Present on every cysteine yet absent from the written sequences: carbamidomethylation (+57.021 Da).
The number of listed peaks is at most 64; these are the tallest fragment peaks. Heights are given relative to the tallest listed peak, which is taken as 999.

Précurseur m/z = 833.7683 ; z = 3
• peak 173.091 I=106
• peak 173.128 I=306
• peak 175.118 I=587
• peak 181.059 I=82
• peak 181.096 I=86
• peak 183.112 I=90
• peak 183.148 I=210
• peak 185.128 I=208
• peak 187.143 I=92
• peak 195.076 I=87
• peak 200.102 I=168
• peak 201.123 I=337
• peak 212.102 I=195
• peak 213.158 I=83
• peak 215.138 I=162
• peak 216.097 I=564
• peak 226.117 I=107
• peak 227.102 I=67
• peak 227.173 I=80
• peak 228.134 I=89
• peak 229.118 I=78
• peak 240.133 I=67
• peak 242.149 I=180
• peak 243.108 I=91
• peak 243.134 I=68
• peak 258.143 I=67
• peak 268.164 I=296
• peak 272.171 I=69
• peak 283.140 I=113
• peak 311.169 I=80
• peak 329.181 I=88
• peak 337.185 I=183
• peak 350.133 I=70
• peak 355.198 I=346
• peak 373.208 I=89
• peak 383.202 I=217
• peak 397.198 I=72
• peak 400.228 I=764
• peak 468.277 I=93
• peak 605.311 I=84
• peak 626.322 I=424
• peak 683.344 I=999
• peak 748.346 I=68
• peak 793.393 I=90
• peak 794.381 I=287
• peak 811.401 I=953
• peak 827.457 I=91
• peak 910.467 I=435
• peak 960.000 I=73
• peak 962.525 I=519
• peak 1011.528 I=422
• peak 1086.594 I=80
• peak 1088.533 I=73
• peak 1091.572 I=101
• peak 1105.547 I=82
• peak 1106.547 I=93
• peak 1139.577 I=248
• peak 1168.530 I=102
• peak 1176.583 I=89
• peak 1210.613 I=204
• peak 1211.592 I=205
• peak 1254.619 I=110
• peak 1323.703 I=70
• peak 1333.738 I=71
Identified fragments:
175.118	y1
400.228	y3
626.322	y5
683.344	y6
811.401	y7
910.467	y8
1139.577	y10
1210.613	y11
1323.703	y12
173.091	b2
373.208	b4
827.457	b8
1105.547	b10
1176.583	b11
383.202	y3-NH3
793.393	y7-H2O
794.381	y7-NH3
397.198	y7-H2O²⁺
268.164	b3-H2O
355.198	b4-H2O
468.277	b5-H2O
173.128	internal-IS-CO
183.112	internal-IS-H2O
185.128	internal-AL
187.143	internal-TI-CO
200.102	internal-AQ
201.123	internal-IS
215.138	internal-TI
226.117	internal-PQ
227.102	internal-PE
228.134	internal-VQ
242.149	internal-IQ
243.108	internal-QN
283.140	internal-QGP
311.169	internal-SIQ-H2O
329.181	internal-SIQ
350.133	internal-YDA
1106.547	b10 iso1
Likeliest peptide: ATISIQNVYDALAQTVQGPEPQR
P(correct): 99%
Competing matches: n/a
Molecular formula: C108H175N31O37; Precursor error: +2.6 ppm; Explained intensity: 70%; Backbone bonds with an ion: 13 of 22; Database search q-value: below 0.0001; Source protein: ShKT domain-containing protein (PTTT1_LOCUS22637, A0A8J9S6U1); Position in protein: 150-172; Taxon: Phaeodactylum tricornutum

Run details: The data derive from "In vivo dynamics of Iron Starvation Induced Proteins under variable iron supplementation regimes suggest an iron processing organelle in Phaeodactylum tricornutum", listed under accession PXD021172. Source species: Phaeodactylum tricornutum. Experimental condition: material: cells. Protease used: trypsin. What were the spectra measured on? Q Exactive Plus.